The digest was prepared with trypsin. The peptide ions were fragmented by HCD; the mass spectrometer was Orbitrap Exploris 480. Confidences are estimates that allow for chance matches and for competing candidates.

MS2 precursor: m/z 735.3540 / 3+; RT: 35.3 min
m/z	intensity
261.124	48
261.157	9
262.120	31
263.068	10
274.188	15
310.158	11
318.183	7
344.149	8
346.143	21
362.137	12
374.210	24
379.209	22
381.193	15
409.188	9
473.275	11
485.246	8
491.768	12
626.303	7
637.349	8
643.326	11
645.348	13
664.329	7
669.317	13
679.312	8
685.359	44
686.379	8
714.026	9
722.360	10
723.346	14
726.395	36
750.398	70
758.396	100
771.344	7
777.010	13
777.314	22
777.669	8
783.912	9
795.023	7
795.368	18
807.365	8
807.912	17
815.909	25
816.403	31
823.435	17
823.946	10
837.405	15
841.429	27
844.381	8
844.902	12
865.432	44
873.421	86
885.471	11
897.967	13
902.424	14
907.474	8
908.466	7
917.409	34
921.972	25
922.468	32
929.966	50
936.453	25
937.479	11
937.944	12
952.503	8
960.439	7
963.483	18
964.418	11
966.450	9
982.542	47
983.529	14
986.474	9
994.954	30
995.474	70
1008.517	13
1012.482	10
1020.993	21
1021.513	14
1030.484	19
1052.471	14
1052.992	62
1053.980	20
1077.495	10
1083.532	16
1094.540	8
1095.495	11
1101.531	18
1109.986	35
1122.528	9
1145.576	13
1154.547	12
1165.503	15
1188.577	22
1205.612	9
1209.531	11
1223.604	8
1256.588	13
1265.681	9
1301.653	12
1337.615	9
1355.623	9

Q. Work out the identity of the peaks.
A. 274.188 [y2] | 346.143 [b3] | 645.348 [y10^2] | 679.312 [y5] | 714.026 [p-CH4SO^3] | 726.395 [y12-CH4SO^2] | 758.396 [y12^2] | 783.912 [y13-CH4SO^2] | 815.909 [y13^2] | 841.429 [y14-CH4SO^2] | 873.421 [y14^2] | 897.967 [y15-CH4SO^2] | 929.966 [y15^2] | 986.474 [y16-H2O^2] | 1020.993 [y17-CH4SO^2] | 1052.992 [y17^2]

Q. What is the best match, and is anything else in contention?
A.
- VDMLDDPELRELVEM(ox)EVR [99%]
Likely co-fragmented peptide: GFGFIAQDDGGADVFC(cam)HHTAIQTDGFR, 4+, precursor 735.58. Ions: 262.120 [b3] | 379.209 [y3] | 409.188 [b4] | 723.346 [y6] | 1008.517 [y9] | 1145.576 [y10]